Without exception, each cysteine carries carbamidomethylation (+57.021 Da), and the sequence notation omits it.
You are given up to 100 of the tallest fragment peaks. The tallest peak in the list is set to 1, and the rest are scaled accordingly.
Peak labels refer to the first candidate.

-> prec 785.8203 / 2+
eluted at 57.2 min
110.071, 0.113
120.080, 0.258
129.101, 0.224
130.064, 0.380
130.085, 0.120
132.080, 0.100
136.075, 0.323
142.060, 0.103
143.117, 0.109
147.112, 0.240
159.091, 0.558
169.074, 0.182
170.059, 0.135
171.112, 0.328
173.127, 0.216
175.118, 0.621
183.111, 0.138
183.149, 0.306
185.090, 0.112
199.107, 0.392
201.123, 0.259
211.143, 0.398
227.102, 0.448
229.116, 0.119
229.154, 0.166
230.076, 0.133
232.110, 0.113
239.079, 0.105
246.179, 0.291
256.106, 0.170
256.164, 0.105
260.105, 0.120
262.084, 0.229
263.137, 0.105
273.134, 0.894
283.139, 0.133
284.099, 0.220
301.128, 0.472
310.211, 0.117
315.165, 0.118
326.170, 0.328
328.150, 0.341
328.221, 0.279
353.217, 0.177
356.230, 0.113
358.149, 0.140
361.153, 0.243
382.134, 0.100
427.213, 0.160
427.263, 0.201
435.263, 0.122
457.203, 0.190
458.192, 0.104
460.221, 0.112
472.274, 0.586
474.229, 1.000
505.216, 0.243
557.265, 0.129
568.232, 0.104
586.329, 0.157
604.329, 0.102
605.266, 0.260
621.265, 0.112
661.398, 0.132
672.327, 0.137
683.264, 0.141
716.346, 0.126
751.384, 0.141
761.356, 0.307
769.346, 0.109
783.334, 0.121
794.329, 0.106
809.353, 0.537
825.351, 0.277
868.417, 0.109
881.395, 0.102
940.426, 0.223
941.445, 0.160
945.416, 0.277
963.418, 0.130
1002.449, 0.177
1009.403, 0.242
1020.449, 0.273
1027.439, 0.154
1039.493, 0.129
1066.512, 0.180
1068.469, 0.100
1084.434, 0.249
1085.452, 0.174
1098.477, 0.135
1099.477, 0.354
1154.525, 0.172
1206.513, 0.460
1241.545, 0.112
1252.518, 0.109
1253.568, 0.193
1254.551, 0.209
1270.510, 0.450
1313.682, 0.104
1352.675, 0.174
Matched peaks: 175.118 (y1 +R); 474.229 (y4 +PSD); 605.266 (y5 +M); 809.353 (y7 +GF); 1027.439 (y8 +W(+31.99)); 1084.434 (y9 +G); 1270.510 (y11 +GE); 301.128 (b2 +NW); 358.149 (b3 +G); 457.203 (y4-NH3); 1009.403 (y8-H2O); 505.216 (y8-H2O 2+); 284.099 (b2-NH3); 273.134 (a2); 120.080 (imm(F)); 159.091 (imm(W))
Candidate sequences:
1) NWGEGW(+31.99)GFMPSDR (very likely, 90%)
Theoretical neutral mass: 1569.6307 Da | Precursor mass error: -2.9 ppm | Backbone bonds with an ion: 8 of 12 | Observed mass: 1569.626 Da | Order not fixed by the main ion series: N1-W2, G7-F8, P10-D12

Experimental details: The biological material was derived from Homo sapiens. Conditions of this sample: material: saliva. The peptides result from digestion with trypsin. MS2 spectra: HCD, acquired on Q Exactive.